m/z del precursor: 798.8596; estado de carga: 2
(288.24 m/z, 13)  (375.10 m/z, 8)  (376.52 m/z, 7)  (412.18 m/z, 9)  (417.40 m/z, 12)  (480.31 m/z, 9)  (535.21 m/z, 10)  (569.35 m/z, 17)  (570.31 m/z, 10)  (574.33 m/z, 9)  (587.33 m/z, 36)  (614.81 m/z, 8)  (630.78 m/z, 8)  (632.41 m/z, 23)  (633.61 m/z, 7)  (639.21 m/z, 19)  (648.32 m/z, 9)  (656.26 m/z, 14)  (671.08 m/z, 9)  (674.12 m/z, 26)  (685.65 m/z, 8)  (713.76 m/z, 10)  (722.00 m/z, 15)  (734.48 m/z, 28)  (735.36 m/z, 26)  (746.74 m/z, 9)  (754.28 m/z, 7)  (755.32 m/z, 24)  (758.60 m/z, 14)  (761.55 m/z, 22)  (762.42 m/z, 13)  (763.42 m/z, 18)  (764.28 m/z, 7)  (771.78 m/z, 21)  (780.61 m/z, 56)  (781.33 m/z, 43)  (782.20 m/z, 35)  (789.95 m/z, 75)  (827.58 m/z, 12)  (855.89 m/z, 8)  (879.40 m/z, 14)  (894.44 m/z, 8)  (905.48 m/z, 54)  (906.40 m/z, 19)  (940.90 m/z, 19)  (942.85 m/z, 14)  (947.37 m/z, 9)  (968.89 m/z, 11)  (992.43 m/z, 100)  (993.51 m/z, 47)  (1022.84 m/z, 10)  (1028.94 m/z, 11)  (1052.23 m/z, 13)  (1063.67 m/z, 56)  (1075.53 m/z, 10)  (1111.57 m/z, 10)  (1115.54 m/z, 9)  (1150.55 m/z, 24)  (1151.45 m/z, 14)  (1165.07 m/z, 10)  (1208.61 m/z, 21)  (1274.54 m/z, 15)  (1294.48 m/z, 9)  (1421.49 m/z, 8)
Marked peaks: y2 +LR at 288.24, y6 at 632.41, y7 +E at 761.55, y9 +GS at 905.48, y10 +S at 992.43, y11 +A at 1063.67, y12 +S at 1150.55, y14 +SG at 1294.48, y17²⁺ +GSA at 755.32, b8-H2O at 587.33, b12-H2O at 947.37, precursor-H2O²⁺ at 789.95, y6 isotope at 633.61, y7 isotope at 762.42, y9 isotope at 906.40, y10 isotope at 993.51, y12 isotope at 1151.45
Sequence: SGSASGSASGSESEGALR (confident)
PTMs: none
Chemical formula: C60H101N21O30
Monoisotopic mass: 1595.7023 Da
Mass error: +1.5 ppm
Neutral mass: 1595.705 Da
Stretches of unproven order: G2-A4, S5-G6, G10-S11, S13-A16, L17-R18

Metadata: Species in the dataset: Bathymodiolus thermophilus and Bathymodiolus azoricus. Sample details: material: gill tissue. Protein cleavage by trypsin. The fragment scans are low resolution (about ±0.5 m/z).